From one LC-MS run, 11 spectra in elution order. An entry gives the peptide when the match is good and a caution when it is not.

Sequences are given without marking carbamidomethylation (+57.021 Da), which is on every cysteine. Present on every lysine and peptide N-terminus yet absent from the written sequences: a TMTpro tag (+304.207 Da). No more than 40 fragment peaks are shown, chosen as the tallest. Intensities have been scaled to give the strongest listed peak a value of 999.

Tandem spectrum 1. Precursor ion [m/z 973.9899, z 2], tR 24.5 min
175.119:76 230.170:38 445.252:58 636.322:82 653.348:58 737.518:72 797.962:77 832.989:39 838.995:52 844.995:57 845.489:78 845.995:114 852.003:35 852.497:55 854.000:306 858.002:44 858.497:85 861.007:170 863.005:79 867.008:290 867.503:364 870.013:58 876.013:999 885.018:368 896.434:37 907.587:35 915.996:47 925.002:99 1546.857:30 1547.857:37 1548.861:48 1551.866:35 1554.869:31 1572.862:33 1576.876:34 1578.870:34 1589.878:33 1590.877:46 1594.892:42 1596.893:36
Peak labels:
175.119,y1
445.252,y4
737.518,b1
907.587,b3-H3PO4
925.002,p-H3PO4²⁺
Peptide call: KTS[+79.9663]SS[+79.9663]SRQAAR
Confidence: speculative, 15%
Runners-up: KTS[+79.9663]S[+79.9663]SSRQAAR, speculative, 15%; KTS[+79.9663]SSS[+79.9663]RQAAR, speculative, 15%; KTSS[+79.9663]S[+79.9663]SRQAAR, speculative, 10%
The site of the modification is ambiguous.

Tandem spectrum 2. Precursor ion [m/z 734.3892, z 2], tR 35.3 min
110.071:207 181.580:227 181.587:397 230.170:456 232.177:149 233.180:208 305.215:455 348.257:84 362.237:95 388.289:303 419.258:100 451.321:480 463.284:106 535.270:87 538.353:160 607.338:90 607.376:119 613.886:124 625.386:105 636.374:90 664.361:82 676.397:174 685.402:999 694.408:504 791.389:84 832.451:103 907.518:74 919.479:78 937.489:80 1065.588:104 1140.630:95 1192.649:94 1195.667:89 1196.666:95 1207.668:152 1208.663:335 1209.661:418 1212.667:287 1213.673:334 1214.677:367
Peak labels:
451.321,y1
538.353,y2
362.237,b1
463.284,b2
607.338,b4
664.361,b5
607.376,y3-H3PO4
907.518,y7-H3PO4
832.451,b7-H3PO4
919.479,b8-H3PO4
685.402,p-H3PO4²⁺
305.215,tag ion
Peptide call: GTGSGVS[+79.9663]SK
Confidence: good, 95%
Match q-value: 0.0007
Residues the ladder does not order: G3-S4, V6-S7

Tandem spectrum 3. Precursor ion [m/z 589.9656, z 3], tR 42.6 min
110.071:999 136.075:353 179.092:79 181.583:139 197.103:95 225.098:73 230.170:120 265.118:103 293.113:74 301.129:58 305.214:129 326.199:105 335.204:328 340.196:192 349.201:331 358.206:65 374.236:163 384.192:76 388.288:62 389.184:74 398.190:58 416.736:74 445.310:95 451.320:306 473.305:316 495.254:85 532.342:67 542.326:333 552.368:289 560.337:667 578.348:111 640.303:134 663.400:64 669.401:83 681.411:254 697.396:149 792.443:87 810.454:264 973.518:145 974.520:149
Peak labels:
451.320,y1
552.368,y2
681.411,y3
810.454,y4
973.518,y5
398.190,b4²⁺
663.400,y3-H2O
792.443,y4-H2O
473.305,b2-H3PO4
560.337,b3-H3PO4
640.303,b3-H2O
697.396,b4-H3PO4
349.201,b4-H3PO4²⁺
389.184,b4-H2O²⁺
495.254,b6-H3PO4²⁺
197.103,SH-CO internal
225.098,SH internal
265.118,YE-CO internal
293.113,YE internal
301.129,HY internal
110.071,immonium H
136.075,immonium Y
305.214,tag ion
974.520,y5 13C
Peptide call: S[+79.9663]VSHYEETK
Confidence: firm, 99%
Residues the ladder does not order: S1-H4

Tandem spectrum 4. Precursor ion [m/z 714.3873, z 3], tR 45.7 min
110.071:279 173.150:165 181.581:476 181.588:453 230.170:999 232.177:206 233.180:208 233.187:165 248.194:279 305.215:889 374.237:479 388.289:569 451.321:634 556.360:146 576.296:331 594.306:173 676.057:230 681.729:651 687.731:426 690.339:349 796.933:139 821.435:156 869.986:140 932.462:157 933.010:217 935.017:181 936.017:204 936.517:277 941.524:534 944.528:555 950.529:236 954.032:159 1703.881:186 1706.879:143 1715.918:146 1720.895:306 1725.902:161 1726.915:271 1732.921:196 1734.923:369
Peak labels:
451.321,y1
556.360,y4²⁺
576.296,b3-H3PO4
690.339,b4-H3PO4
932.462,b6-H3PO4
796.933,b9-H3PO4²⁺
681.729,p-H3PO4³⁺
305.215,tag ion
Peptide call: S[+79.9663]SDNLENNKK
Confidence: fair, 80%
Runners-up: SS[+79.9663]DNLENNKK, speculative, 5%
The site of the modification is ambiguous.

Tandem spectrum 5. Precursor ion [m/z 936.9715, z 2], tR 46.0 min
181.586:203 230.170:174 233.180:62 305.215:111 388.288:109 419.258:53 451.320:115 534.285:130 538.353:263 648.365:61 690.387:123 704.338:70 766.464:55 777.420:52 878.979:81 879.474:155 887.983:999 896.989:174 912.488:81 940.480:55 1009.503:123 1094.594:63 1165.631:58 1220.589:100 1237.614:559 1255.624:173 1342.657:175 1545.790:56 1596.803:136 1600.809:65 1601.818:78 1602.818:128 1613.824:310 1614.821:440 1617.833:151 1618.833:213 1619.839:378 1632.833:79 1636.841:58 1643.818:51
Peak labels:
451.320,y1
538.353,y2
766.464,y4
419.258,b1
534.285,b2
690.387,b3
777.420,b4
940.480,b5
1009.503,b6-H3PO4
1237.614,b8-H3PO4
912.488,a5
887.983,p-H3PO4²⁺
305.215,tag ion
Peptide call: NDRSYS[+79.9663]LDSK
Confidence: firm, 99%
Residues the ladder does not order: L7-D8

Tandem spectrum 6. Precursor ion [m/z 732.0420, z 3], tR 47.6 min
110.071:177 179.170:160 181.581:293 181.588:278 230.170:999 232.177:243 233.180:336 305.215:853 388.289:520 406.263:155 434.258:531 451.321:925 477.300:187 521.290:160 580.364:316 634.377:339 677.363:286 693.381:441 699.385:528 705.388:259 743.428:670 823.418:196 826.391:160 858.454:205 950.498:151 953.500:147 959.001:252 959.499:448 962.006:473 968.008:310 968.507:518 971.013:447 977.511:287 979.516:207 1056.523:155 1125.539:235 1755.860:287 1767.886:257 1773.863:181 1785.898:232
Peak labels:
451.321,y1
580.364,y2
743.428,y3
858.454,y4
434.258,b1
521.290,b2
477.300,b3²⁺
1056.523,y6-H3PO4
677.363,b7-H3PO4²⁺
823.418,b9-H3PO4²⁺
406.263,a1
699.385,p-H3PO4³⁺
305.215,tag ion
Peptide call: ESKSS[+79.9663]EDYEK
Confidence: fair, 70%
Runners-up: ESKS[+79.9663]SEDYEK, speculative, 30%
The site of the modification is ambiguous.

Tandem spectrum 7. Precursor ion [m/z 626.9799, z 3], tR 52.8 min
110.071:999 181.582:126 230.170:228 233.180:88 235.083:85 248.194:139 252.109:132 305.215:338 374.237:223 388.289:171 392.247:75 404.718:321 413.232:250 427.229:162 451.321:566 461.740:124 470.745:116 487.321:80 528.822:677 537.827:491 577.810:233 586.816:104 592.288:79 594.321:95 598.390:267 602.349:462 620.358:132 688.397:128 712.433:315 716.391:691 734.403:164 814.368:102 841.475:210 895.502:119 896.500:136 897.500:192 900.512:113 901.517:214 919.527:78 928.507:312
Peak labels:
451.321,y1
598.390,y2
712.433,y3
841.475,y4
928.507,y5
814.368,b4
487.321,b2-H3PO4
602.349,b3-H3PO4
716.391,b4-H3PO4
427.229,b5-H3PO4²⁺
470.745,b6-H3PO4²⁺
592.288,b8-H3PO4²⁺
594.321,p-H3PO4³⁺
252.109,NH internal
110.071,immonium H
305.215,tag ion
Peptide call: S[+79.9663]LDNHSENFK
Confidence: firm, 99%
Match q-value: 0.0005
Residues the ladder does not order: S1-N4

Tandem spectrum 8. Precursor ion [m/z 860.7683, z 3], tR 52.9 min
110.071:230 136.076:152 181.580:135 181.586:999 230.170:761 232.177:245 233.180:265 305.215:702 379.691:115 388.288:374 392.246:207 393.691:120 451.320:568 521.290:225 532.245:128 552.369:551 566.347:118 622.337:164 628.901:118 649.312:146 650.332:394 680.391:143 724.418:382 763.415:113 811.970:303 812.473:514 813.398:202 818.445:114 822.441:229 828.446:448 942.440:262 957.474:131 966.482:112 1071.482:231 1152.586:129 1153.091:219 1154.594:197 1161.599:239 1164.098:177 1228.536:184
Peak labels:
451.320,y1
552.369,y2
724.418,y4
392.246,b1
521.290,b2
650.332,b3
813.398,b4
942.440,b5
1071.482,b6
957.474,y11-NH3²⁺
622.337,a3
136.076,immonium Y
305.215,tag ion
Peptide call: SEEYEESS[+79.9663]VKGDTK
Confidence: tentative, 55%
Runners-up: SEEYEES[+79.9663]SVKGDTK, tentative, 40%
The site of the modification is ambiguous.

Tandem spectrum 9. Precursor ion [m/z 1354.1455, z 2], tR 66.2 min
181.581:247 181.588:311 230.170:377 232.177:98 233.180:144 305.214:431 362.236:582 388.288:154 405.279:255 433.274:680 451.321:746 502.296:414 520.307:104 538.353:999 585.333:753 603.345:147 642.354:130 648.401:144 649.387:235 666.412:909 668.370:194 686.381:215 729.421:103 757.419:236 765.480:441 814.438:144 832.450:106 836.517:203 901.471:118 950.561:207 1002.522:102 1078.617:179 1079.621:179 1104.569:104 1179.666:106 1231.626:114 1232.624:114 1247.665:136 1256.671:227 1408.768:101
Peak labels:
451.321,y1
538.353,y2
666.412,y3
765.480,y4
836.517,y5
950.561,y6
1078.617,y8
1179.666,y9
1408.768,y12
362.236,b1
433.274,b2
520.307,b3
648.401,y3-H2O
649.387,y3-NH3
502.296,b3-H2O
603.345,b4-H3PO4
832.450,b7-H3PO4
405.279,a2
305.214,tag ion
1079.621,y8 13C
Peptide call: GAST[+79.9663]TAGS[+79.9663]TTGATTGANAVQSK
Confidence: speculative, 25%
Runners-up: GASTT[+79.9663]AGS[+79.9663]TTGATTGANAVQSK, speculative, 15%; GAS[+79.9663]TTAGS[+79.9663]TTGATTGANAVQSK, speculative, 15%; GAST[+79.9663]TAGSTT[+79.9663]GATTGANAVQSK, speculative, 10%
The site of the modification is ambiguous.

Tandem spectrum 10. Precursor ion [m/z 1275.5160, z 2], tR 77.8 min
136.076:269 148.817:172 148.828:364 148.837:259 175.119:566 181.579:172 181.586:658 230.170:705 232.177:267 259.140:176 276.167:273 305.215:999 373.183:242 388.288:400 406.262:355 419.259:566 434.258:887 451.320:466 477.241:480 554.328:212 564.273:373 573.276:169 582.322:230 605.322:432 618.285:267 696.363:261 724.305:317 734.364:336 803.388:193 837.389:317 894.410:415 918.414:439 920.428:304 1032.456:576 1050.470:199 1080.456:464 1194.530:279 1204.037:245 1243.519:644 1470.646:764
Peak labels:
175.119,y1
276.167,y2
477.241,y4
564.273,y5
724.305,y6
837.389,y7
434.258,b1
605.322,b3
734.364,b4
1243.519,b8
259.140,y2-NH3
373.183,y3-NH3
920.428,y8-CH4SO
1080.456,y9-CH4SO
1470.646,y12-CH4SO
803.388,b5-H3PO4
918.414,b6-H3PO4
1032.456,b7-H3PO4
406.262,a1
136.076,immonium Y
305.215,tag ion
Peptide call: EGNES[+79.9663]DNIYCM[+15.9949]LCSSNTR
Confidence: firm, 99%
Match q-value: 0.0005
Residues the ladder does not order: G2-N3, S5-I8, Y9-M11, S15-N16

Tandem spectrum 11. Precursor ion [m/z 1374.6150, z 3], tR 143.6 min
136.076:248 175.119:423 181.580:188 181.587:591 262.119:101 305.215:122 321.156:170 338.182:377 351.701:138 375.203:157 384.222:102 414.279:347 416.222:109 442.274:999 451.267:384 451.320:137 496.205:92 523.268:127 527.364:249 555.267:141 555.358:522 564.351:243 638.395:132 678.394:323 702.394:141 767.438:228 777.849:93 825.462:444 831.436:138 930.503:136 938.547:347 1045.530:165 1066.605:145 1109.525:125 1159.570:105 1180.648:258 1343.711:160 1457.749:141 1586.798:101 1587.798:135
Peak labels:
175.119,y1
338.182,y2
451.267,y3
564.351,y4
678.394,y5
825.462,y6
938.547,y7
1066.605,y8
1180.648,y9
1343.711,y10
1457.749,y11
1586.798,y12
442.274,b1
555.358,b2
702.394,b3
351.701,b3²⁺
831.436,b4
416.222,b4²⁺
1109.525,b6
555.267,b6²⁺
321.156,y2-NH3
638.395,b3-CH4SO
767.438,b4-CH4SO
930.503,b5-CH4SO
1045.530,b6-CH4SO
1159.570,b7-CH4SO
414.279,a1
527.364,a2
262.119,FN internal
375.203,LFN internal
136.076,immonium Y
305.215,tag ion
1587.798,y12 13C
Peptide call: HIM[+15.9949]EYDNS[+79.9663]ENTIDDLSEEENYNQLFNLLYR
Confidence: tentative, 45%
Runners-up: HIM[+15.9949]EYDNSENTIDDLS[+79.9663]EEENYNQLFNLLYR, speculative, 30%; HIM[+15.9949]EYDNSENT[+79.9663]IDDLSEEENYNQLFNLLYR, speculative, 25%
The site of the modification is ambiguous.

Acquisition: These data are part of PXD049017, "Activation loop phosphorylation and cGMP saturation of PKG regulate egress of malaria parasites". The sample was sourced from Plasmodium falciparum 3D7. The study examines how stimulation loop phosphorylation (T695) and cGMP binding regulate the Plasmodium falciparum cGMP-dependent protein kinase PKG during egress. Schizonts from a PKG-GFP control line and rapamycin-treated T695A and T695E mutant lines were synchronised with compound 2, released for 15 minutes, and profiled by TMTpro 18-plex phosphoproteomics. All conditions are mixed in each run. The sample: strain: 3D7; material: schizonts; treatment: compound 2 for 2 h then washout for 15 min; extract: phosphopeptides (SMOAC TiO2 and Fe-NTA), high pH reversed-phase fraction; tmt mix: PKG-GFP control, pkg T695A and pkg T695E lines (rapamycin treated), 3 biological x 2 technical replicates; fraction: 4. Peptides were generated by digestion with trypsin. For these measurements the instrument was Orbitrap Eclipse and fragmentation was done by HCD.